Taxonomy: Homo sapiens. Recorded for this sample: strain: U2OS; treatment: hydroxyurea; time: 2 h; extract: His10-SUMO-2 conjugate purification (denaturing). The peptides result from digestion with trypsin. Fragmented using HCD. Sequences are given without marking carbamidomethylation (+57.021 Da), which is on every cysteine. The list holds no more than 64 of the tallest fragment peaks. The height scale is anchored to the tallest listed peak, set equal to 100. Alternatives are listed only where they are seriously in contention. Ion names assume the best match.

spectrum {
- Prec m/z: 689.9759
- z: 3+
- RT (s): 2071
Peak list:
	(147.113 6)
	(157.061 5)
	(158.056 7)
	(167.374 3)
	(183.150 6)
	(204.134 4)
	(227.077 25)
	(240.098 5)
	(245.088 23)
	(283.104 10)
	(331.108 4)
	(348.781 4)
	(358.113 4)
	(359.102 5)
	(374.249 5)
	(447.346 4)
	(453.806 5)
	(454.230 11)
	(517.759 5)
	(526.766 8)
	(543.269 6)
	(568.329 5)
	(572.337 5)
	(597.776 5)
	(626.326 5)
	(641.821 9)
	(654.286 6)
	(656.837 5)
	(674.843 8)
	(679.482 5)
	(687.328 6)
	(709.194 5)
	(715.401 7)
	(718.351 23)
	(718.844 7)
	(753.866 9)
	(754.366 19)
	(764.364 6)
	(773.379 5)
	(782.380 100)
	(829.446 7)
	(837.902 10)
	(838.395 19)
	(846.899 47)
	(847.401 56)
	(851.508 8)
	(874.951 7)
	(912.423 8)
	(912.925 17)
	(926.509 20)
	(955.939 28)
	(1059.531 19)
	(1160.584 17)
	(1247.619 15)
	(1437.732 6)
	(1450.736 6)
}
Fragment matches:
147.113	y1 +K
374.249	y3 +RA
568.329	y5 +GH
715.401	y6 +F
829.446	y7 +N
1059.531	y9 +TE
1160.584	y10 +T
1247.619	y11 +S
674.843	y12 2+ +T
718.351	y13 2+ +S
753.866	y14 2+ +A
782.380	y15 2+ +G
846.899	y16 2+ +E
912.423	y17 2+ +M
955.939	y18 2+ +S
158.056	b1 +(carb)-N
245.088	b2 +S
773.379	y15-H2O 2+
837.902	y16-H2O 2+
838.395	y16-NH3 2+
227.077	b2-H2O
358.113	b3-H2O
359.102	b3-NH3
847.401	y16 2+ 13C
912.925	y17 2+ 13C
Proposed peptides:
- (carb)-NSMEGASTSTTENFGHRAK (prob. 99%)
Modifications: carbamylation on the N-terminus | Formula: C82H130N28O33S | Monoisotopic mass: 2066.9076 Da | Matched intensity: 69% | Backbone bonds with an ion: 15 of 18 | Species: Homo sapiens | Observed mass: 2066.906 Da | Order not fixed by the main ion series: T11-E12, G15-H16, R17-A18